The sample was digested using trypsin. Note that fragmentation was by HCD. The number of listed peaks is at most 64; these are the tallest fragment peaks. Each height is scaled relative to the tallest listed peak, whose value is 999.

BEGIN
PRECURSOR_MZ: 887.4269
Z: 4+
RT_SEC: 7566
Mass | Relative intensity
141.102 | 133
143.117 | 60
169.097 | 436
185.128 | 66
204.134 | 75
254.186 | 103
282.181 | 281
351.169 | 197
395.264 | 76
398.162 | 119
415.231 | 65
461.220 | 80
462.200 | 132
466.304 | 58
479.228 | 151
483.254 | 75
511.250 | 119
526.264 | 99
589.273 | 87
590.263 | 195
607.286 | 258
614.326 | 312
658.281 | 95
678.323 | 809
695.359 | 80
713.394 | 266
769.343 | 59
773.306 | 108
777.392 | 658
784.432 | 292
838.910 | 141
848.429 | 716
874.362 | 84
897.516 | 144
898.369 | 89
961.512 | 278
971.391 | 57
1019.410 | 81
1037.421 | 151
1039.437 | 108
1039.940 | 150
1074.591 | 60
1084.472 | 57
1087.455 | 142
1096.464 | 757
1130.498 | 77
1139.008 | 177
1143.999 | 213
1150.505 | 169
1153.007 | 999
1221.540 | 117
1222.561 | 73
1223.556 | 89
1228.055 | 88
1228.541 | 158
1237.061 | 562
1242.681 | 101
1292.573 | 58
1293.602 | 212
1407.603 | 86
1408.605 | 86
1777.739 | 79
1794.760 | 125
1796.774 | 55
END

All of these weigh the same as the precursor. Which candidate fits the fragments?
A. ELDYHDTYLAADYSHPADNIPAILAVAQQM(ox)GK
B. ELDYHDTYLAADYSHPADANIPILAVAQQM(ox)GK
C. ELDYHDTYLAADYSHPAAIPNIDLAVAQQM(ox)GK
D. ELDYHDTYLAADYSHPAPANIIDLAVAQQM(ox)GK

Pick A, ELDYHDTYLAADYSHPADNIPAILAVAQQM(ox)GK. The matched b and y ions number 24 for A, 21 for B, 18 for C and 18 for D.

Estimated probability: 99%
Interpreted peaks:
141.102	int. PA-CO
169.097	int. PA
185.128	int. LA
204.134	y(2)+
282.181	int. IPA
351.169	y(3)+
395.264	int. IPAI
415.231	y(4)-CH4SO+
461.220	y(4)-H2O+
462.200	y(4)-NH3+
466.304	int. PAILA
479.228	y(4)+
511.250	int. PADNI
590.263	y(5)-NH3+
607.286	y(5)+
614.326	y(6)-CH4SO+
658.281	b(5)+
678.323	y(6)+
713.394	y(7)-CH4SO+
773.306	b(6)+
777.392	y(7)+
784.432	y(8)-CH4SO+
848.429	y(8)+
874.362	b(7)+
897.516	y(9)-CH4SO+
961.512	y(9)+
1019.410	b(8)-H2O+
1037.421	b(8)+
1039.437	b(18)++
1039.940	b(18)++ isotope
1074.591	y(10)+
1087.455	b(19)-H2O++
1096.464	b(19)++
1143.999	b(20)-H2O++
1150.505	b(9)+
1153.007	b(20)++
1221.540	b(10)+
1228.055	b(22)-H2O++
1228.541	b(22)-NH3++
1237.061	b(22)++
1242.681	y(12)+
1292.573	b(11)+
1293.602	b(23)++
1407.603	b(12)+
1408.605	b(12)+ isotope
1794.760	b(15)+